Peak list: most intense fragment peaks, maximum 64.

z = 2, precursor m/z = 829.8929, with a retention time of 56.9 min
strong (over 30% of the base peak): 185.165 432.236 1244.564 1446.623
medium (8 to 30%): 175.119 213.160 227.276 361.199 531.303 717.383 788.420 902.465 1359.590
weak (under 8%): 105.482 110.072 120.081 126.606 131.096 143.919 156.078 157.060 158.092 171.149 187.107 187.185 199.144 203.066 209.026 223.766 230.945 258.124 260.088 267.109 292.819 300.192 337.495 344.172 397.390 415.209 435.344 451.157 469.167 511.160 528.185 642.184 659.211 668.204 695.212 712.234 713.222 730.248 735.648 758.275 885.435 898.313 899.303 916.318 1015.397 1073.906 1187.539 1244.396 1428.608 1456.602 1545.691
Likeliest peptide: IVSDGN[Ammonia-loss]GMNAWVAWR
Confidence in the match: fair, 70%
Close rivals: anything else (speculative, 30%)
Ions assigned: 158.092 = y1-NH3; 175.119 = y1; 185.165 = a2; 187.107 = internal-VS; 203.066 = internal-SD; 213.160 = b2; 258.124 = internal-AW; 260.088 = internal-SDG; 300.192 = b3; 344.172 = y2-NH3; 361.199 = y2; 415.209 = y3-NH3; 432.236 = y3; 531.303 = y4; 717.383 = y5; 788.420 = y6; 885.435 = y7-NH3; 902.465 = y7; 1187.539 = y10; 1244.564 = y11; 1359.590 = y12; 1428.608 = y13-H2O; 1446.623 = y13; 1545.691 = y14

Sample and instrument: enzyme=trypsin. These are HCD spectra.